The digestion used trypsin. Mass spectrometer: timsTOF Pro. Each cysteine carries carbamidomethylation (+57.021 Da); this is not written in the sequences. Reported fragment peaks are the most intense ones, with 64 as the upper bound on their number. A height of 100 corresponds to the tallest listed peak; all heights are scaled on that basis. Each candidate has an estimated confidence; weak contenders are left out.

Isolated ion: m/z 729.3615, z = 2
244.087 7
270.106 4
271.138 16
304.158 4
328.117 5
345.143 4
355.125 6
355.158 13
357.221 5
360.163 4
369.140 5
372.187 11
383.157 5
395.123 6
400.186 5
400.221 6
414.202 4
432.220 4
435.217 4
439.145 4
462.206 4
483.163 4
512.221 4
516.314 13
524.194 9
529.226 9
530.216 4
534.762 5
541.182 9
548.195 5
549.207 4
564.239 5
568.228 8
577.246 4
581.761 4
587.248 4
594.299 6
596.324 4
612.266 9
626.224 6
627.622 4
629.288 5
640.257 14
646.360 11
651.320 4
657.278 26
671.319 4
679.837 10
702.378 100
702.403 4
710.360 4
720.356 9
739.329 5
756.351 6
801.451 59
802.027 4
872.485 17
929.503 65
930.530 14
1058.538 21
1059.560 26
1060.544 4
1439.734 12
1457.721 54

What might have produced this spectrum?
VGNEEGAVGEVLER
How sure: high, 99%

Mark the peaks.
304.158 y2 +ER
516.314 y4 +VL
702.378 y6 +GE
801.451 y7 +V
872.485 y8 +A
929.503 y9 +G
1058.538 y10 +E
594.299 y11^2 +E
651.320 y12^2 +N
679.837 y13^2 +G
271.138 b3 +VGN
400.186 b4 +E
529.226 b5 +E
657.278 b7 +GA
756.351 b8 +V
400.221 y3-NH3
671.319 y13-NH3^2
383.157 b4-NH3
568.228 b6-H2O
640.257 b7-NH3
739.329 b8-NH3
372.187 a4
629.288 a7
720.356 prec-H2O^2
1457.721 prec